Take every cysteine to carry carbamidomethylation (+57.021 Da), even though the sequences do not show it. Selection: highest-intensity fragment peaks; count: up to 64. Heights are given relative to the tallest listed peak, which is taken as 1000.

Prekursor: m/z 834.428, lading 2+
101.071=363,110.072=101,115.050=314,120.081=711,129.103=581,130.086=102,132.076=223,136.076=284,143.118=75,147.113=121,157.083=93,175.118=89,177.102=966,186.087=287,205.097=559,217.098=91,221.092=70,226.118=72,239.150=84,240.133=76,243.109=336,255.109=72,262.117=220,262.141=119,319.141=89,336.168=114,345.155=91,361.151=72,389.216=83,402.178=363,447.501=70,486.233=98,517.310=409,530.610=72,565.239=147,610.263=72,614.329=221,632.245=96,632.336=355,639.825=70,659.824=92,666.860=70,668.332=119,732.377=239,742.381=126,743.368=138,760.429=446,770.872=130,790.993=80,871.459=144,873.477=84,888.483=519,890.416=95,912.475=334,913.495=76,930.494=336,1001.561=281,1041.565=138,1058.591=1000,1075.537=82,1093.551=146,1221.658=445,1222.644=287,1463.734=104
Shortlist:
  GFGGQYGIQKDRVDK (0.99)
Mods: none
Formula: C73H114N22O23
Calculated monoisotopic mass: 1666.8427 Da
Share of listed intensity explained: 70%
Protein's organism: Homo sapiens
Measured neutral mass: 1666.841 Da
Matched peaks: 147.11 y1 +K, 262.14 y2 +D, 517.31 y4 +RV, 632.34 y5 +D, 760.43 y6 +K, 888.48 y7 +Q, 1001.56 y8 +I, 1058.59 y9 +G, 1221.66 y10 +Y, 1463.73 y13 +GGQ, 732.38 y13++, 205.10 b2 +GF, 262.12 b3 +G, 319.14 b4 +G, 610.26 b6 +QY, 129.10 y1-H2O, 130.09 y1-NH3, 614.33 y5-H2O, 871.46 y7-NH3, 1041.57 y9-NH3, 666.86 y11-NH3++, 890.42 b9-H2O, 177.10 a2, 115.05 int(GG), 186.09 int(GQ), 221.09 int(YG), 243.11 int(GGQ), 486.23 int(DRVD), 101.07 imm(Q), 120.08 imm(F), 136.08 imm(Y)

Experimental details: The sample derives from Homo sapiens. Recorded for this sample: material: peripheral blood mononuclear cells; treatment: untreated control; extract: cytoplasmic proteins; method: LC-MS/MS, Q Exactive. enzyme=trypsin. The peptide ions were fragmented by HCD.